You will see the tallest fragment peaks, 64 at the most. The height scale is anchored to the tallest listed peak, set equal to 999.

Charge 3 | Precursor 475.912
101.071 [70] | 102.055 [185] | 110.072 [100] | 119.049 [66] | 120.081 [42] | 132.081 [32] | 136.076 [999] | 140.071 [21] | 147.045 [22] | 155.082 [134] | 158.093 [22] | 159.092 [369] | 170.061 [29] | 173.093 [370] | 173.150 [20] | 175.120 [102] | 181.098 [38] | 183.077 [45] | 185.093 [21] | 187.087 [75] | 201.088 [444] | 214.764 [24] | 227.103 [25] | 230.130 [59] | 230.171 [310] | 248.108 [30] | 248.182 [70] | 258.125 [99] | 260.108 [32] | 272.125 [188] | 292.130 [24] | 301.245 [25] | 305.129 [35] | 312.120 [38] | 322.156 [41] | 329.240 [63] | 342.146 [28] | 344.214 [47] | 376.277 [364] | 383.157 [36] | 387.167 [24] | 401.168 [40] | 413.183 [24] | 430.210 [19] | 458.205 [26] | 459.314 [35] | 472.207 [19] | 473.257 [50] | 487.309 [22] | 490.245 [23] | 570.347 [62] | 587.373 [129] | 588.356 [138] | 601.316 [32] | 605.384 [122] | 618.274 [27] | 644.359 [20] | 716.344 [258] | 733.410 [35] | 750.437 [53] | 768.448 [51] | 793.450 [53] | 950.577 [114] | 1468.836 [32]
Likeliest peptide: AEAEAWYQTK(tmt), almost certain, 99%
Modified residues: a TMT 6/10/11-plex tag on K10 | Chemical formula: C62[13C]4H97N14[15N]O20 | Theoretical neutral mass: 1424.7139 Da | Share of listed intensity explained: 68% | Backbone bonds with an ion: 7 of 9 | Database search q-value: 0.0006 | Precursor neutral mass: 1424.714 Da | Order not shown by the fragments: A1-E2, Q8-T9
Fragment assignments:
376.277,y1
605.384,y3
768.448,y4
201.088,b2
272.125,b3
401.168,b4
472.207,b5
459.314,y2-H2O
587.373,y3-H2O
588.356,y3-NH3
750.437,y4-H2O
183.077,b2-H2O
383.157,b4-H2O
173.093,a2
230.130,internal AW-CO
258.125,internal AW
292.130,internal YQ
387.167,internal EAW
458.205,internal AEAW
101.071,Q immonium
102.055,E immonium
136.076,Y immonium
159.092,W immonium
230.171,tag ion

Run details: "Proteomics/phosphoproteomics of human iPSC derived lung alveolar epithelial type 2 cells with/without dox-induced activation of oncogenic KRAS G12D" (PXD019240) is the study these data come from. Material from Homo sapiens was analysed. Conditions of this sample: strain: iPSC line with NKX2-1 GFP and SFTPC tdTomato reporters; material: iPSC-derived alveolar epithelial type 2 cells; genotype: doxycycline-inducible KRAS G12D in AAVS1; extract: whole proteome; tmt mix: doxycycline vs vehicle. The digesting enzyme was trypsin. The instrument used was Q Exactive HF-X. Fragment peaks have been charge-reduced to 1+ wherever their charge could be determined.